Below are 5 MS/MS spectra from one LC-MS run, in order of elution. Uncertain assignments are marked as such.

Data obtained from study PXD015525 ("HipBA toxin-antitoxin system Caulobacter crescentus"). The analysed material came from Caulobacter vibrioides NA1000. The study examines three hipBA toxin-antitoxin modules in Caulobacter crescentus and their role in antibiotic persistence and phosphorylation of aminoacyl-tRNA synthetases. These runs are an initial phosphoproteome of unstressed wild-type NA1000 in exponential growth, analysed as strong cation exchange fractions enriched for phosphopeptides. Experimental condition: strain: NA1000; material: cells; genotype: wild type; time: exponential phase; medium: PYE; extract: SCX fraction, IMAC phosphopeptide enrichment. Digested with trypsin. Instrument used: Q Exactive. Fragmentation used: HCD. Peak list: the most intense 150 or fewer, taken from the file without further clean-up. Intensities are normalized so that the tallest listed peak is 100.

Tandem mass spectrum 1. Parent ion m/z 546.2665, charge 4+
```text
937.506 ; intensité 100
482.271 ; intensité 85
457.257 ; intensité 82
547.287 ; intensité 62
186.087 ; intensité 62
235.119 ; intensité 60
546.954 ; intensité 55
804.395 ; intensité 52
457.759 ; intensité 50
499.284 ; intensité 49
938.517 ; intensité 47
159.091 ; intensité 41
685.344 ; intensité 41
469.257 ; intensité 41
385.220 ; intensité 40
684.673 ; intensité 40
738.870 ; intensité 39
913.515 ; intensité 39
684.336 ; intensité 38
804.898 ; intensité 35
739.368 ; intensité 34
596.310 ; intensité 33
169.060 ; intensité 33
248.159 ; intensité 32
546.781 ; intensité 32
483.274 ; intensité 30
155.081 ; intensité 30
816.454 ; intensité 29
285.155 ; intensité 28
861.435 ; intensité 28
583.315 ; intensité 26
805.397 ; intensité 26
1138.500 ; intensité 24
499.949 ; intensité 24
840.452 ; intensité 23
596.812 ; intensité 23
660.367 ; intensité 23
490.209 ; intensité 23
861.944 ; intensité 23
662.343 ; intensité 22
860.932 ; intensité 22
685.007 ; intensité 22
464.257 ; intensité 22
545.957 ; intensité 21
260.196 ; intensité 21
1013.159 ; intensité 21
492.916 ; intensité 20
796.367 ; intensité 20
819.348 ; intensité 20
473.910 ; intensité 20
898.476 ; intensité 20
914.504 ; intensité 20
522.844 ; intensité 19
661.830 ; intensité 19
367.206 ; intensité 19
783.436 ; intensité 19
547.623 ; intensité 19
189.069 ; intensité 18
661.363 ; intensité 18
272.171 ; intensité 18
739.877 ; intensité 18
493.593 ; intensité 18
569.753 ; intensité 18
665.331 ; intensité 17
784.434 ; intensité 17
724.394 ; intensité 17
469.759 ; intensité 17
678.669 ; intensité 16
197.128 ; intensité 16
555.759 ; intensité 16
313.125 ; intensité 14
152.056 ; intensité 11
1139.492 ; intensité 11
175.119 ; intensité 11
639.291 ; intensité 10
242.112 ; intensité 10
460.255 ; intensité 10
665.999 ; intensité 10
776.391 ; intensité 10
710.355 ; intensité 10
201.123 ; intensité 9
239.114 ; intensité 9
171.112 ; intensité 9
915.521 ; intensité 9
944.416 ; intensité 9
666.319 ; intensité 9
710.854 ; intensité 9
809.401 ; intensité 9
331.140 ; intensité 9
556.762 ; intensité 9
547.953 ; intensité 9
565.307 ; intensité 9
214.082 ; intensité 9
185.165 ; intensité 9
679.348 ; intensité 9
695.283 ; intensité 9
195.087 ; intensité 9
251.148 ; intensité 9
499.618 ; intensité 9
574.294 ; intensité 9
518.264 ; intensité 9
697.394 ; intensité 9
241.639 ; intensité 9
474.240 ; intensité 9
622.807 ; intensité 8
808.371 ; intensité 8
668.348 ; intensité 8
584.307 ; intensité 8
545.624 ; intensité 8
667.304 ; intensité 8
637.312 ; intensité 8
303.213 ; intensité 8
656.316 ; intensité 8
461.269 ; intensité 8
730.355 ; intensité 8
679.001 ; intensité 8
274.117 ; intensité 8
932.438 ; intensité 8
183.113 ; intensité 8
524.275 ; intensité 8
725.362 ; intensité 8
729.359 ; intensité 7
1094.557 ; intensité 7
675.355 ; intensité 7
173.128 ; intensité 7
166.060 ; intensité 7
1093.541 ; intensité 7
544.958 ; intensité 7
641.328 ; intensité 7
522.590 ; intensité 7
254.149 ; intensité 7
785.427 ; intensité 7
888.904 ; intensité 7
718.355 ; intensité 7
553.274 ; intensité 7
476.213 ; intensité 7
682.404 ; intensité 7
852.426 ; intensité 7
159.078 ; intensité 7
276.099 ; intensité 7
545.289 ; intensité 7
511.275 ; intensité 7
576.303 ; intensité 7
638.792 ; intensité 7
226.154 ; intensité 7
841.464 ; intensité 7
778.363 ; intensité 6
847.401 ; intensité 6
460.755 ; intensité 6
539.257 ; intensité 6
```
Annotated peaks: 260.196: y2, 660.367: y6, 816.454: y8, 913.515: y9, 457.257: y9++, 804.395: y16++, 860.932: y17++, 574.294: y17+++, 665.331: y19+++, 684.336: y20+++, 189.069: b2, 276.099: b3, 852.426: y17-NH3++, 254.149: internal PGV, 331.140: internal GSW, 553.274: internal PGVNGQ, 159.091: imm(W), 457.759: y9++ isotope, 684.673: y20+++ isotope, 685.007: y20+++ 2nd isotope, 685.344: y20+++ 3rd isotope, 804.898: y16++ isotope, 805.397: y16++ 2nd isotope, 861.435: y17++ isotope, 861.944: y17++ 2nd isotope
Best hit: MGSWLGGDRDGHPGVNGQTLK (90%)
Backbone bonds with an ion: 9 of 20

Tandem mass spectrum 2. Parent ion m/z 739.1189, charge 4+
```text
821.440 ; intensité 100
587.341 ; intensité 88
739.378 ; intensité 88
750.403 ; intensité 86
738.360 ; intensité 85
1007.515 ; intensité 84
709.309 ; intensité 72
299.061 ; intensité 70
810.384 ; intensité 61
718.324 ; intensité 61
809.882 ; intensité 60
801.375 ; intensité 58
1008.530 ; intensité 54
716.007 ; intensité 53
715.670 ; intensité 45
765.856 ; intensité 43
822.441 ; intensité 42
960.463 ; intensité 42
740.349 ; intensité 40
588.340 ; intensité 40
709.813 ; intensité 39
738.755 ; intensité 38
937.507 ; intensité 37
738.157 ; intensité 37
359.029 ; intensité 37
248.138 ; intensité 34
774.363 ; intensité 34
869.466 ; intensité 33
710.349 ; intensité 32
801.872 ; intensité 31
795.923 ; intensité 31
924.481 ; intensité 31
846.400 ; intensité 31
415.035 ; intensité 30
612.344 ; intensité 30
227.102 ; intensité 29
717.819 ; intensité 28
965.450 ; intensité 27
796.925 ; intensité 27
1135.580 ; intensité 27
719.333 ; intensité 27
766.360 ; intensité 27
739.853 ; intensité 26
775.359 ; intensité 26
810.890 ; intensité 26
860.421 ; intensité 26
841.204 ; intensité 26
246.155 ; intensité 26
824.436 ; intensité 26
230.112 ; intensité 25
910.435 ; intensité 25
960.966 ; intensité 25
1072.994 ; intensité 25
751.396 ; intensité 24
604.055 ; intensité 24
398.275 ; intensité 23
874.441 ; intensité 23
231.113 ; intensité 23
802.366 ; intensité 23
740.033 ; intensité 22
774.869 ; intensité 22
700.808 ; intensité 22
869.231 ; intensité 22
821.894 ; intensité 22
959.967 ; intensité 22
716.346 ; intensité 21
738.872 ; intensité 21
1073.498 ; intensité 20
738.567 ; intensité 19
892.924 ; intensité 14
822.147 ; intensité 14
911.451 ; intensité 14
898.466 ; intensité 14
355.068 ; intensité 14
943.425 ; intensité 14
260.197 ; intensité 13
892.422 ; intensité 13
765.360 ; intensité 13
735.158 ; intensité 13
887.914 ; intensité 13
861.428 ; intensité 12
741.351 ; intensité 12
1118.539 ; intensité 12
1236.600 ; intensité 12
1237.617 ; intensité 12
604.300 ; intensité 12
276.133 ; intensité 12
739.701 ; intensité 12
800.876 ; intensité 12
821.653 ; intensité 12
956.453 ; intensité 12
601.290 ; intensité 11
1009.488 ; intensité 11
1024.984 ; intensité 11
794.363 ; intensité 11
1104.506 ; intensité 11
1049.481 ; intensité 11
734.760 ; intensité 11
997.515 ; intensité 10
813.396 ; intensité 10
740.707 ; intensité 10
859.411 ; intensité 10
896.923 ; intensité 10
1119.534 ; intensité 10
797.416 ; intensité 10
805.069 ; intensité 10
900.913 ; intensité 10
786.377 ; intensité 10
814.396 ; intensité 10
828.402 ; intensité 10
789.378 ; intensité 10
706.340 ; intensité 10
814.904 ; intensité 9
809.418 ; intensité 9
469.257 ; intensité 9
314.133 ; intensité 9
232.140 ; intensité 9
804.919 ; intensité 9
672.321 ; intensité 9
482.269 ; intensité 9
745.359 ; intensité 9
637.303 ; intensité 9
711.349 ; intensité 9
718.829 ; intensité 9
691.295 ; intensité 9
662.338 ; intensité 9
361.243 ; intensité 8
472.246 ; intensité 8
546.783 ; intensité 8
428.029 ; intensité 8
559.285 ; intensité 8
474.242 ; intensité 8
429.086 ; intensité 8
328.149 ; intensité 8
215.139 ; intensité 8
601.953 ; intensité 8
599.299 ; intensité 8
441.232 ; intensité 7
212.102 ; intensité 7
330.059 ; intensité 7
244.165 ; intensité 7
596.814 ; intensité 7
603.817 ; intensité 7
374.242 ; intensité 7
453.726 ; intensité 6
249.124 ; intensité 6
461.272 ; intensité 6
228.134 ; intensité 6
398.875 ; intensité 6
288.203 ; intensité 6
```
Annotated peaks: 260.197: y2, 361.243: y3, 587.341: y5, 750.403: y6, 821.440: y7, 1007.515: y8, 1135.580: y9, 276.133: b2, 717.819: b14++, 774.363: b15++, 809.882: b16++, 859.411: b17++, 1118.539: y9-NH3, 559.285: y9-H2O++, 751.396: y13-H2O++, 794.363: b8-H2O, 709.309: b14-NH3++, 765.360: b15-H2O++, 765.856: b15-NH3++, 800.876: b16-H2O++, 801.375: b16-NH3++, 965.450: b19-NH3++, 248.138: a2, 314.133: internal PSE, 328.149: internal PET, 441.232: internal PETI, 588.340: y5 isotope, 709.813: b14-NH3++ isotope, 766.360: b15-NH3++ isotope, 774.869: b15++ isotope, 801.872: b16-NH3++ isotope, 810.384: b16++ isotope, 810.890: b16++ 2nd isotope, 1119.534: y9-NH3 isotope
Best hit: QFPTGHGSHATPSEIAVTQWAYPETIK (99%)
Backbone bonds with an ion: 12 of 26

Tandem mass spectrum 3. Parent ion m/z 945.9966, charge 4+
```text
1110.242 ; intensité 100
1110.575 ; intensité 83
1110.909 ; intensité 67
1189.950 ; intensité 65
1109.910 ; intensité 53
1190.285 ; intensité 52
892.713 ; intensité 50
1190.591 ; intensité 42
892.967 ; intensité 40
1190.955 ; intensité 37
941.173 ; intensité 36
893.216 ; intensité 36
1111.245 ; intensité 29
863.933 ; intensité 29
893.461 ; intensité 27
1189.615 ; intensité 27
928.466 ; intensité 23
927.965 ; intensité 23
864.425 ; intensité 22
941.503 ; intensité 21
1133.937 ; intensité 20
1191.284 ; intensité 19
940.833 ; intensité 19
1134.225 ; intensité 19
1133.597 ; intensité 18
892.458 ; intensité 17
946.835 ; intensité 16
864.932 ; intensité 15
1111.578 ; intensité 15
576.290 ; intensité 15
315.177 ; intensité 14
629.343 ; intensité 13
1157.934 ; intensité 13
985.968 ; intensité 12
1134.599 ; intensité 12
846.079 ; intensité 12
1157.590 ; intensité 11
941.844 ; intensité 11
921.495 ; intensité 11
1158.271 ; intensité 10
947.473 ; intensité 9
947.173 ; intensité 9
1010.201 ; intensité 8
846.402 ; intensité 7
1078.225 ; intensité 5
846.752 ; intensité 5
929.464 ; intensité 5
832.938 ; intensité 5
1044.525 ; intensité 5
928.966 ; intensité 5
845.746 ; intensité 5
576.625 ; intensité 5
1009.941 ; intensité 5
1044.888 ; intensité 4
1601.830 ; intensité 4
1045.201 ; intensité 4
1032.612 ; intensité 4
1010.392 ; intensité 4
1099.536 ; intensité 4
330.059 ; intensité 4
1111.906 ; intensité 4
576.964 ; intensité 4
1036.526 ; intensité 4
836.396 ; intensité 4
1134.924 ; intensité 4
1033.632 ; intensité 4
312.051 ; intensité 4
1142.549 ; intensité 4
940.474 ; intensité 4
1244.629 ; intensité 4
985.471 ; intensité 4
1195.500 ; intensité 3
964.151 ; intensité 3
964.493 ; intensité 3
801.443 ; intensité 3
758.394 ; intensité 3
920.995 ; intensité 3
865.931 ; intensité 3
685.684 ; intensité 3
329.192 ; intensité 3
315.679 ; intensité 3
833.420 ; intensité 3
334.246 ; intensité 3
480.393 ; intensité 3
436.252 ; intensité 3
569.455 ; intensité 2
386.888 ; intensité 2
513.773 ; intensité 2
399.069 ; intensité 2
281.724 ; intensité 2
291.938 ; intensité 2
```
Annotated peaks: 329.192: y3, 629.343: y6, 315.177: y6++, 758.394: y15++, 863.933: y17++, 576.290: y17+++, 927.965: y19++, 985.471: y20++, 845.746: y25+++, 1044.525: y30+++, 1109.910: y32+++, 1189.615: y35+++, 892.458: y35++++, 1133.597: b22++, 436.252: b5-H2O, 315.679: y6++ isotope, 576.625: y17+++ isotope, 576.964: y17+++ 2nd isotope, 846.079: y25+++ isotope, 892.713: y35++++ isotope, 892.967: y35++++ 2nd isotope, 893.216: y35++++ 3rd isotope, 928.466: y19++ isotope, 928.966: y19++ 2nd isotope, 929.464: y19++ 3rd isotope, 1110.242: y32+++ isotope, 1110.575: y32+++ 2nd isotope, 1110.909: y32+++ 3rd isotope, 1189.950: y35+++ isotope, 1190.285: y35+++ 2nd isotope
Best hit: TLPAAPVEIVRVPPEIEDGAPNGYAQAPALDGSRPGR (90%)
Backbone bonds with an ion: 10 of 36

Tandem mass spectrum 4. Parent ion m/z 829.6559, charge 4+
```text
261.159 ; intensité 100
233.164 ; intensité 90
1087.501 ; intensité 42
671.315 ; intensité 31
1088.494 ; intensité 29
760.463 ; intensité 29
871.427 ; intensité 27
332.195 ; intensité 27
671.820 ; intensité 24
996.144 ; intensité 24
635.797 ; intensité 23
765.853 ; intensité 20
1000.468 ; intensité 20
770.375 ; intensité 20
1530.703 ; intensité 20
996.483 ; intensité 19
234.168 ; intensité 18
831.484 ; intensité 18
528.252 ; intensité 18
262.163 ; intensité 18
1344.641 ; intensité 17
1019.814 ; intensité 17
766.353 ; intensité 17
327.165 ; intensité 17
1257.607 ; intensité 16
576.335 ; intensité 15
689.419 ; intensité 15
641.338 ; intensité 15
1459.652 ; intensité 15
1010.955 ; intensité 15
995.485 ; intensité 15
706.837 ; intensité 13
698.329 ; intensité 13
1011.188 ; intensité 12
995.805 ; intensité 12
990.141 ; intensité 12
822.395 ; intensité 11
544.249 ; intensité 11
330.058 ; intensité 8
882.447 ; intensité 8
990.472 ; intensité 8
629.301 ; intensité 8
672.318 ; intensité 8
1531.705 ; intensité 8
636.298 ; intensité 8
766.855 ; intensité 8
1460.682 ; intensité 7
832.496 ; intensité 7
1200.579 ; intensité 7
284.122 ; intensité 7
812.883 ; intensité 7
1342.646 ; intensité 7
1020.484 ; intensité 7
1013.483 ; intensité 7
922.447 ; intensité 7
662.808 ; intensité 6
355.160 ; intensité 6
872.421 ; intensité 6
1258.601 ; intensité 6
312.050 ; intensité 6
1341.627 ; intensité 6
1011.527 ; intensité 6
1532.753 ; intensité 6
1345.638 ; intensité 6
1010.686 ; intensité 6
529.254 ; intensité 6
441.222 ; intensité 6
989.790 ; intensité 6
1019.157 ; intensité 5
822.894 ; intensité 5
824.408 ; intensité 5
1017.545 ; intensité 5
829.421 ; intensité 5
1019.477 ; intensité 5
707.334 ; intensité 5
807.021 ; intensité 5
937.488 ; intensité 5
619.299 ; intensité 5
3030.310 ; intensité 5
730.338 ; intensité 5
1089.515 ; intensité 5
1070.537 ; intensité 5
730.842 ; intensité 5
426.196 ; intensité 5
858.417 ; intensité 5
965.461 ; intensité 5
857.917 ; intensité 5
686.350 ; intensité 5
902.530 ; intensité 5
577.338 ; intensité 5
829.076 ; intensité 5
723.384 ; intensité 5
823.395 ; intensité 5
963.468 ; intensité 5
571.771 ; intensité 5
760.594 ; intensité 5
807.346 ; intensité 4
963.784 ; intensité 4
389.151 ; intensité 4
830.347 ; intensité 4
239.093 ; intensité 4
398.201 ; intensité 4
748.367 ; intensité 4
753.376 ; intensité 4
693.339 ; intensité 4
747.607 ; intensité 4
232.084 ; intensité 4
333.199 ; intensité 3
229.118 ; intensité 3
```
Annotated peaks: 441.222: y3, 528.252: y4, 641.338: y5, 770.375: y6, 871.427: y7, 1000.468: y8, 1087.501: y9, 544.249: y9++, 1200.579: y10, 1257.607: y11, 629.301: y11++, 1344.641: y12, 1459.652: y13, 730.338: y13++, 1530.703: y14, 765.853: y14++, 822.395: y15++, 857.917: y16++, 995.485: y28+++, 1019.157: y29+++, 261.159: b2, 332.195: b3, 233.164: a2, 327.165: internal APGT, 389.151: internal MEQ, 234.168: a2 isotope, 262.163: b2 isotope, 333.199: b3 isotope, 529.254: y4 isotope, 730.842: y13++ isotope, 766.353: y14++ isotope, 766.855: y14++ 2nd isotope, 822.894: y15++ isotope, 823.395: y15++ 2nd isotope, 858.417: y16++ isotope, 1258.601: y11 isotope, 1345.638: y12 isotope, 1531.705: y14 isotope
Best hit: FLAPGTAYAHIAMEQAIADSGLSETELSHER (50%); or FLAPGTAYAHIAMEQAIADSGLSETEISHER (50%)
These differ only by I and L, which have the same mass.

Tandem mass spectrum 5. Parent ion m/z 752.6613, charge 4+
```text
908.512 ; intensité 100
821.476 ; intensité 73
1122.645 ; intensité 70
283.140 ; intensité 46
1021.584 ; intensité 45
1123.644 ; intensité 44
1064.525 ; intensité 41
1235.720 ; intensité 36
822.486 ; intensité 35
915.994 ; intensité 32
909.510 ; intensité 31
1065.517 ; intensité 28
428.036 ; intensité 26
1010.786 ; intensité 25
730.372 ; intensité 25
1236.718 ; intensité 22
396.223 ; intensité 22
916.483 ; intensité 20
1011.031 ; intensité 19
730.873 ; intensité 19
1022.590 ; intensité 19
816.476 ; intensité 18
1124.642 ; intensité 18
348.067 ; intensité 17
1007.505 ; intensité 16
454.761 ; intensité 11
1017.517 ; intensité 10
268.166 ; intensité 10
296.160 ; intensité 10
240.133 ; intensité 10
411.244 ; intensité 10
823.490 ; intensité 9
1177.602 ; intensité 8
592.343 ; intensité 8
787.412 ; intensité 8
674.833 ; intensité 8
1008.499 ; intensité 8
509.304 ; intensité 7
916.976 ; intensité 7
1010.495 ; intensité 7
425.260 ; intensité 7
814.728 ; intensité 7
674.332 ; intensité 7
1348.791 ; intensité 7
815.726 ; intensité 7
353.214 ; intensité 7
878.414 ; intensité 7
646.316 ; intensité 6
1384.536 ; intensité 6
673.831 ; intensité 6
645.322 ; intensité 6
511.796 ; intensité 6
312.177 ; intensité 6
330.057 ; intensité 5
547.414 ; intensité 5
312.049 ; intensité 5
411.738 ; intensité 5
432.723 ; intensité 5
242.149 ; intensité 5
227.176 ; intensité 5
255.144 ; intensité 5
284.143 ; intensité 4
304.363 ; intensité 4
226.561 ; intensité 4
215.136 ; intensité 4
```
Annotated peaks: 312.177: y2, 425.260: y3, 242.149: y5+++, 821.476: y6, 411.244: y6++, 908.512: y7, 454.761: y7++, 1021.584: y8, 1122.645: y9, 1235.720: y10, 1348.791: y11, 296.160: b3-H2O, 227.176: internal II, 268.166: internal IGP, 283.140: internal PGQ, 396.223: internal PGQI, 509.304: internal PGQII, 284.143: internal PGQ isotope, 822.486: y6 isotope, 823.490: y6 2nd isotope, 909.510: y7 isotope, 1022.590: y8 isotope, 1123.644: y9 isotope, 1124.642: y9 2nd isotope, 1236.718: y10 isotope
Best hit: EAIGPDTVMGHAVVPGQIITISPWLIHR (90%)
Backbone bonds with an ion: 9 of 27